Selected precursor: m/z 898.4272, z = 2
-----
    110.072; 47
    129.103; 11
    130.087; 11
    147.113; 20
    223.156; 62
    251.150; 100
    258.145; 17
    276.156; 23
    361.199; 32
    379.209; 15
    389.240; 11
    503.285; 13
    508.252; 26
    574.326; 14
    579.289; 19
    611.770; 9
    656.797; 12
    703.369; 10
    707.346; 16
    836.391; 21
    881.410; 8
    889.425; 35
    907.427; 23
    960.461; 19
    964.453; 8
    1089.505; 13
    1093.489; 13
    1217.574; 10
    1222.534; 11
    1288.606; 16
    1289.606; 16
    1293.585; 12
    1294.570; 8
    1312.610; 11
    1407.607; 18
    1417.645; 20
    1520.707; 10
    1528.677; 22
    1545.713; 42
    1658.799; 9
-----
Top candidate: HLQEAQEAGEEANIEK
Probability correct: 0.99
Chemical formula: C74H118N22O30 | Bonds covered: 15 of 15 | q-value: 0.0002 | Taxon: Gallus gallus | Precursor neutral mass: 1794.840 Da | Order taken from the database: none
Fragment ions: 110.072 [imm H] | 129.103 [y_1-H2O] | 130.087 [y_1-NH3] | 147.113 [y_1] | 223.156 [a_2] | 251.150 [b_2] | 258.145 [y_2-H2O] | 276.156 [y_2] | 361.199 [b_3-H2O] | 379.209 [b_3] | 389.240 [y_3] | 503.285 [y_4] | 508.252 [b_4] | 574.326 [y_5] | 579.289 [b_5] | 611.770 [b_11++] | 703.369 [y_6] | 707.346 [b_6] | 836.391 [b_7] | 889.425 [y_8] | 907.427 [b_8] | 960.461 [y_9] | 964.453 [b_9] | 1089.505 [y_10] | 1093.489 [b_10] | 1217.574 [y_11] | 1222.534 [b_11] | 1288.606 [y_12] | 1289.606 [y_12 iso1] | 1293.585 [b_12] | 1407.607 [b_13] | 1417.645 [y_13] | 1520.707 [b_14] | 1528.677 [y_14-NH3] | 1545.713 [y_14] | 1658.799 [y_15]

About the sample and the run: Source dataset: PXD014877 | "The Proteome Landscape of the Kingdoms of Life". The sample: organism: Gallus gallus; fraction: high-pH fraction 7. Protease for the digest: trypsin. Instrument = Q Exactive; fragmentation = HCD.